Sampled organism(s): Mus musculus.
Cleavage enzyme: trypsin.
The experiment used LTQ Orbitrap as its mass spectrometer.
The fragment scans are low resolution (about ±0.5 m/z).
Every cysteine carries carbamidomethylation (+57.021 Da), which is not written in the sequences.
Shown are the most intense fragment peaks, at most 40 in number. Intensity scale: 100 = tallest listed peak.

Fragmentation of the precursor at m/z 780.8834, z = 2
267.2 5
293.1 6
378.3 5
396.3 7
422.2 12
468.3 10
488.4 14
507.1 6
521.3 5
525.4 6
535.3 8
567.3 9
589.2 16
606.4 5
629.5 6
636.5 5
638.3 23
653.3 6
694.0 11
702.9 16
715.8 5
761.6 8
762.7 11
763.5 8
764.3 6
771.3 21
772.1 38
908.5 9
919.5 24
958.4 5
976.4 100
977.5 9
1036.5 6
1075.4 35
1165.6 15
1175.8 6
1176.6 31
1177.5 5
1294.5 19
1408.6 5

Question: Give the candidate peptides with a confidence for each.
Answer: GVEVTVGHEQEEGGK(+6.02) (99%)

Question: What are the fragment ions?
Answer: {"y3": 267.2, "y4-H2O": 378.3, "y4": 396.3, "b5-H2O": 468.3, "y5-H2O": 507.1, "y5": 525.4, "b6-H2O": 567.3, "y11²⁺": 589.2, "y12-H2O²⁺": 629.5, "y6-NH3": 636.5, "y12²⁺": 638.3, "y6": 653.3, "y13-H2O²⁺": 694.0, "y13²⁺": 702.9, "p-H2O²⁺": 772.1, "b9": 908.5, "y8": 919.5, "y9-H2O": 958.4, "y9": 976.4, "y9 M+1": 977.5, "b10": 1036.5, "y10": 1075.4, "b11": 1165.6, "y11": 1176.6, "y11 M+1": 1177.5, "b12": 1294.5, "b14": 1408.6}